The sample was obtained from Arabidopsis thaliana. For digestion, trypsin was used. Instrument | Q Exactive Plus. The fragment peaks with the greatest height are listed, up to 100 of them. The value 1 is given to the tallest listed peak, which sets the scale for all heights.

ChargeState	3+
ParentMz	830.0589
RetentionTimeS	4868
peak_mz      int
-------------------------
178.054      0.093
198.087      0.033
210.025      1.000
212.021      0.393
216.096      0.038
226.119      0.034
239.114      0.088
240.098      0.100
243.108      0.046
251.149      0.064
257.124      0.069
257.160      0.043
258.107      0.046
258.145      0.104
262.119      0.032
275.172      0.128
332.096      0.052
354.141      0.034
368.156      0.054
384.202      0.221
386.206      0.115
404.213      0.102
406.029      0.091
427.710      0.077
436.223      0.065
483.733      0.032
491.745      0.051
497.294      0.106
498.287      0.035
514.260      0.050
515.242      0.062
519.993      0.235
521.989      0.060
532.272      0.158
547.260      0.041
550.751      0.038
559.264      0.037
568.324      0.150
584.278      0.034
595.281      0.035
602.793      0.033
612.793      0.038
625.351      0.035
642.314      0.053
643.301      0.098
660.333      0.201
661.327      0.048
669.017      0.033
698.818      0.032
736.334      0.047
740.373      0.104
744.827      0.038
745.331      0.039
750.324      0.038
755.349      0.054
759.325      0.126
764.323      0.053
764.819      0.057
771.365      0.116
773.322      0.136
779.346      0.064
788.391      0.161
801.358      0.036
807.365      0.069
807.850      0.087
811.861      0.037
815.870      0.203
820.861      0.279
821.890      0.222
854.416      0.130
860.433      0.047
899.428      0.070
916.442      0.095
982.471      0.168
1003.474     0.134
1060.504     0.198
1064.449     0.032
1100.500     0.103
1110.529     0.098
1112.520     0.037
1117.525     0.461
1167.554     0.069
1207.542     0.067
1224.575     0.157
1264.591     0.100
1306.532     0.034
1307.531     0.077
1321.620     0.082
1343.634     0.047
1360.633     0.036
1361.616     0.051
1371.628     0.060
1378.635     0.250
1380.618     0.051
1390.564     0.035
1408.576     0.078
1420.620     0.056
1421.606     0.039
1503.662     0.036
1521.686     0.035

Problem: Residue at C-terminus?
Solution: Lysine (K).

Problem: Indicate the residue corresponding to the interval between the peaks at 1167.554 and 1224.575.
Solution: Difference 57.021, in line with glycine (G) (residue mass 57.021).

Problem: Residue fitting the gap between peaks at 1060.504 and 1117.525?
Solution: The gap amounts to 57.021; the matching residue is glycine (G) at residue mass 57.021.

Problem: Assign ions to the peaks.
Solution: y2 275.172 | y3 404.213 | y4 532.272 | y5 660.333 | y6 788.391 | y7 916.442 | y8 1003.474 | y9 1060.504 | y10 1117.525 | y10²⁺ 559.264 | y11 1264.591 | y12 1321.620 | y13 1378.635 | b3 384.202 | b4 497.294 | b5 568.324 | b6 625.351 | b7 740.373 | b8 854.416 | b8²⁺ 427.710 | b9 982.471 | b9²⁺ 491.745 | b10 1110.529 | b11 1167.554 | b11²⁺ 584.278 | b12 1224.575 | b12²⁺ 612.793 | b13 1371.628 | y2-H2O 257.160 | y2-NH3 258.145 | y3-H2O 386.206 | y4-H2O 514.260 | y4-NH3 515.242 | y5-H2O 642.314 | y5-NH3 643.301 | y6-NH3 771.365 | y7-NH3 899.428 | y10-NH3 1100.500 | y10-NH3²⁺ 550.751 | y13-H2O 1360.633 | y13-NH3 1361.616 | y14-NH3²⁺ 745.331 | y21-H2O²⁺ 1112.520 | b10-NH3²⁺ 547.260 | b12-NH3 1207.542 | internal-SQ-H2O 198.087 | internal-SQ 216.096 | internal-QE-H2O 240.098 | internal-NQ 243.108 | internal-HL 251.149 | internal-QQ 257.124 | internal-QE 258.107 | internal-GGF 262.119

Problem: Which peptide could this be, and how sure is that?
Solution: VFHLAGN[Deamidated]NQQGGFGGSQQQQEQK
How sure: 0.90
Other candidates: VFHLAGNN[Deamidated]QQGGFGGSQQQQEQK, 0.05
Same sequence; the site is what is uncertain.

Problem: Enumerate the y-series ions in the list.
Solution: y2, y3, y4, y5, y6, y7, y8, y9, y10, y11, y12 and y13.

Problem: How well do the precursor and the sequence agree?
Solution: Theoretical m/z = 830.0582, thus error = +0.9 ppm.

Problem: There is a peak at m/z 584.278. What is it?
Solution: Ion: b11²⁺. m/z: 584.278. Corresponds to the first 11 residues (VFHLAGNNQQG), charge 2+.